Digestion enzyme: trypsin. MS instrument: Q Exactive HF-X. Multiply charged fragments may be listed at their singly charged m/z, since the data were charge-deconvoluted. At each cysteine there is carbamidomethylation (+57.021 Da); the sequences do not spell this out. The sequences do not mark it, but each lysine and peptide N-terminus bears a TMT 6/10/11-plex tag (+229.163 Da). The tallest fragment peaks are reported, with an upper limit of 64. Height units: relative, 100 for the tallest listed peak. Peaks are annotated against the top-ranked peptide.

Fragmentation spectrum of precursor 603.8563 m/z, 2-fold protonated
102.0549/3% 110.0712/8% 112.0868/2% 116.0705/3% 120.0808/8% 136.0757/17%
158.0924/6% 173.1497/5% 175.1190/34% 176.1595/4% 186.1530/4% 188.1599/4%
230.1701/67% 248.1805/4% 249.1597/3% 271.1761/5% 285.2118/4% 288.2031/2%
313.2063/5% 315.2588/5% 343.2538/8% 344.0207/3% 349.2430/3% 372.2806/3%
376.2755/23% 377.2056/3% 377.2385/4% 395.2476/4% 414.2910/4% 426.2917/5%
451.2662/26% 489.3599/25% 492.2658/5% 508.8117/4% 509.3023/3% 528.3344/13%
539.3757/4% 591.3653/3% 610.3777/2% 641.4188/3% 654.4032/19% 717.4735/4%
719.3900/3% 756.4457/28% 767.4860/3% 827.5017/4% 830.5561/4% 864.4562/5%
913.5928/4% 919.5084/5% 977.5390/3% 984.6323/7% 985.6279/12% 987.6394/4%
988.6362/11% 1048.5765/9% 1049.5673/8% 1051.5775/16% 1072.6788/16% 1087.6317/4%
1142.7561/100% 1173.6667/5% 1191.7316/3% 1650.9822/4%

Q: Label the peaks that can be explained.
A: 175.12 = y1 | 288.20 = y2 | 451.27 = y3 | 864.46 = y7 | 343.25 = b1 | 414.29 = b2 | 528.33 = b3 | 641.42 = b4 | 756.45 = b5 | 919.51 = b6 | 158.09 = y1-NH3 | 271.18 = y2-NH3 | 315.26 = a1 | 112.09 = imm. R-NH3 | 136.08 = imm. Y | 230.17 = tag ion

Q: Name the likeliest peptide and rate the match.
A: LANIDYLR 99%

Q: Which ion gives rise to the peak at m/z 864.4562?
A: The peak at m/z 864.4562 is the ion y7, which here means the last 7 residues (ANIDYLR), charge 1+.

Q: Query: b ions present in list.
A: b1, b2, b3, b4, b5 and b6.